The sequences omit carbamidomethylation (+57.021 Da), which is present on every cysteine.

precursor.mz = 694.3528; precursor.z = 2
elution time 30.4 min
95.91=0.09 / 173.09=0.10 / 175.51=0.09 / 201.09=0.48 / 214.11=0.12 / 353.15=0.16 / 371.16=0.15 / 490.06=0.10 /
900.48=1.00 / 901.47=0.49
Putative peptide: AESTVPTSHGVFR - tentative
Precursor neutral mass: 1386.691 Da
Peak assignments:
95.91=0.09 "unassigned" / 173.09=0.10 "a_2" / 175.51=0.09 "unassigned" / 201.09=0.48 "b_2" / 214.11=0.12 "unassigned" / 353.15=0.16 "unassigned" / 371.16=0.15 "b_4-H2O" / 490.06=0.10 "unassigned" /
900.48=1.00 "y_8" / 901.47=0.49 "unassigned"

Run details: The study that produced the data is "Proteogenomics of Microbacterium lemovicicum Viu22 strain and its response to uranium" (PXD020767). The sample originates from Microbacterium sp. LEw-1055. Recorded for this sample: strain: Viu22. Proteins were digested with trypsin. Run on Q Exactive HF.